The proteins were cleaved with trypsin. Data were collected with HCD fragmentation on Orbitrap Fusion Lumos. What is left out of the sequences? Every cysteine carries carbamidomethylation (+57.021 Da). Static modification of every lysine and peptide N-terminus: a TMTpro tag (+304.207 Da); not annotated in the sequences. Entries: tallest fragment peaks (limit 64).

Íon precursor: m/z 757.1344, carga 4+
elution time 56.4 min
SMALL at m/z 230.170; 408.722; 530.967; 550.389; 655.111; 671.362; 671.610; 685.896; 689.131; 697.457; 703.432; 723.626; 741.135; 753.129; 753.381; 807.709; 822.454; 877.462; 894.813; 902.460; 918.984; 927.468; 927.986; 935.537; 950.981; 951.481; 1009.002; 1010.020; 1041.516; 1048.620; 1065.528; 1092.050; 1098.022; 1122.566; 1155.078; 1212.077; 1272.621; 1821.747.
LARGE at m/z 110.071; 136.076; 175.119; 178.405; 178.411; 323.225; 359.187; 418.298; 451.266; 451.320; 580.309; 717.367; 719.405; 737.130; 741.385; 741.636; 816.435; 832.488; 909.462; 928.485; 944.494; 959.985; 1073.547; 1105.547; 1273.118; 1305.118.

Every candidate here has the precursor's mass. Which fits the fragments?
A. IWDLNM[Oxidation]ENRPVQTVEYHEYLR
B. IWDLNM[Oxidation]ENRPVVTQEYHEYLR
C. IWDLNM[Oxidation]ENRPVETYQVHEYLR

Answer: C, IWDLNM[Oxidation]ENRPVETYQVHEYLR.

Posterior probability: 99%
Peak assignments:
mz,ion
175.119,y1+
451.266,y3+
580.309,y4+
717.367,y5+
359.187,y5++
816.435,y6+
408.722,y6++
944.494,y7+
902.460,y14++
418.298,b1+
719.405,b3+
832.488,b4+
909.462,b12++
959.985,b13++
1041.516,b14++
1105.547,b15++
1155.078,b16++
927.468,y7-NH3+
950.981,b13-H2O++
951.481,b13-NH3++
741.135,precursor-CH4SO++++
110.071,imm. H
136.076,imm. Y